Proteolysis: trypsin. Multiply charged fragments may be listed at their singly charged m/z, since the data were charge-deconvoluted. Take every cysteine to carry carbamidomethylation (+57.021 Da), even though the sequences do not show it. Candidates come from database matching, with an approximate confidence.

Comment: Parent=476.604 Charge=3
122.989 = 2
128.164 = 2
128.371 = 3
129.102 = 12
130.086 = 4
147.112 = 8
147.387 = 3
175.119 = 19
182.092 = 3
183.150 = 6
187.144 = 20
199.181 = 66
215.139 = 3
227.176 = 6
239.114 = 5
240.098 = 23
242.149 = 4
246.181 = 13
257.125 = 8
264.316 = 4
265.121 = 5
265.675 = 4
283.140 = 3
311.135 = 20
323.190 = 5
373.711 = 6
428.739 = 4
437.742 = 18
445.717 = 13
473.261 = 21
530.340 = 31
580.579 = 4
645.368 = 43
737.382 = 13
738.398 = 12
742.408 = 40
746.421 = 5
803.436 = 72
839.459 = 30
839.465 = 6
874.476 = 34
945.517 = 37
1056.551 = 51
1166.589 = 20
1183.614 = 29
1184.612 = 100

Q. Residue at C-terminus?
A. Residue: arginine (R).

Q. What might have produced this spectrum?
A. LIQQAAGTN(deam)NLKR
P(correct): 99%

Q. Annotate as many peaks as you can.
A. y1 +R (175.119), y4 +NLK (530.340), y4++ (265.675), y5 +N(deam) (645.368), y5++ (323.190), y6 +T (746.421), y6++ (373.711), y7 +G (803.436), y8 +A (874.476), y8++ (437.742), y9 +A (945.517), y9++ (473.261), b2 +LI (227.176), y8-H2O++ (428.739), y10-NH3 (1056.551), y11-H2O (1183.614), y11-NH3 (1184.612), a2 (199.181), IQ internal (242.149), QQ internal (257.125)